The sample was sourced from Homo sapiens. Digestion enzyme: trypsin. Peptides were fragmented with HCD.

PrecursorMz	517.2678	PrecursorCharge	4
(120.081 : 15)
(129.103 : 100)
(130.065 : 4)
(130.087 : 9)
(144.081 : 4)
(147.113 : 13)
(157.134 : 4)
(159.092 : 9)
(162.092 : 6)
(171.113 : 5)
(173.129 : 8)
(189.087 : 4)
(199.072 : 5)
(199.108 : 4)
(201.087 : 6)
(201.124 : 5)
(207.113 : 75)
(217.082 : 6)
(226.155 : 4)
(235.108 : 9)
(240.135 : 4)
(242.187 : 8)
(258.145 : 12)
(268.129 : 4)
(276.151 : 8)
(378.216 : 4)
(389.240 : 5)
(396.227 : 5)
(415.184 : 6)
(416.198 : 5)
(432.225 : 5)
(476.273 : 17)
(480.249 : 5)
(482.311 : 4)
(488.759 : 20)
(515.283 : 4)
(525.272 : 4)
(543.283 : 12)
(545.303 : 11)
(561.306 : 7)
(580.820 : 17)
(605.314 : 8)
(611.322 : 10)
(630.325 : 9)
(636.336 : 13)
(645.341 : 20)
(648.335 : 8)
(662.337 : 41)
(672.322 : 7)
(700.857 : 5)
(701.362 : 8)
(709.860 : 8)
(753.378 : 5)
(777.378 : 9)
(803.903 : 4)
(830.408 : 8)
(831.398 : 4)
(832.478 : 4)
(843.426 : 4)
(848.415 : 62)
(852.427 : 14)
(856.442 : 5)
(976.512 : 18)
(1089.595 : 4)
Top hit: SFKPTSEEALKWGESLEK - 0.99
Modified residues: none | Chemical formula: C93H144N22O31 | Error: +2.6 ppm | Protein: Regulator of G-protein signaling 3 (RGS3, P49796) | Protein positions: 1059-1076 | Protein's organism: Homo sapiens | Observed mass: 2065.042 Da
Fragment assignments:
(120.081 : 15) (F immonium)
(129.103 : 100) (y_1-H2O)
(130.065 : 4) (n/a)
(130.087 : 9) (y_1-NH3)
(144.081 : 4) (n/a)
(147.113 : 13) (y_1)
(157.134 : 4) (n/a)
(159.092 : 9) (W immonium)
(162.092 : 6) (n/a)
(171.113 : 5) (PT-CO internal)
(173.129 : 8) (SL-CO internal)
(189.087 : 4) (TS internal)
(199.072 : 5) (SE-H2O internal)
(199.108 : 4) (PT internal)
(201.087 : 6) (EA internal)
(201.124 : 5) (SL internal)
(207.113 : 75) (a_2)
(217.082 : 6) (SE internal)
(226.155 : 4) (KP internal)
(235.108 : 9) (b_2)
(240.135 : 4) (n/a)
(242.187 : 8) (LK internal)
(258.145 : 12) (y_2-H2O)
(268.129 : 4) (n/a)
(276.151 : 8) (n/a)
(378.216 : 4) (n/a)
(389.240 : 5) (y_3)
(396.227 : 5) (n/a)
(415.184 : 6) (PTSE internal)
(416.198 : 5) (y_7-NH3^2)
(432.225 : 5) (n/a)
(476.273 : 17) (y_4)
(480.249 : 5) (y_8-NH3^2)
(482.311 : 4) (n/a)
(488.759 : 20) (y_8^2)
(515.283 : 4) (n/a)
(525.272 : 4) (n/a)
(543.283 : 12) (n/a)
(545.303 : 11) (y_9^2)
(561.306 : 7) (b_5)
(580.820 : 17) (y_10^2)
(605.314 : 8) (y_5)
(611.322 : 10) (y_16^3)
(630.325 : 9) (b_6-H2O)
(636.336 : 13) (y_11-H2O^2)
(645.341 : 20) (y_11^2)
(648.335 : 8) (b_6)
(662.337 : 41) (y_6)
(672.322 : 7) (n/a)
(700.857 : 5) (y_12-H2O^2)
(701.362 : 8) (y_12-H2O^2 isotope)
(709.860 : 8) (y_12^2)
(753.378 : 5) (y_13^2)
(777.378 : 9) (b_7)
(803.903 : 4) (y_14^2)
(830.408 : 8) (y_7-H2O)
(831.398 : 4) (n/a)
(832.478 : 4) (n/a)
(843.426 : 4) (y_15-H2O^2)
(848.415 : 62) (y_7)
(852.427 : 14) (y_15^2)
(856.442 : 5) (n/a)
(976.512 : 18) (y_8)
(1089.595 : 4) (y_9)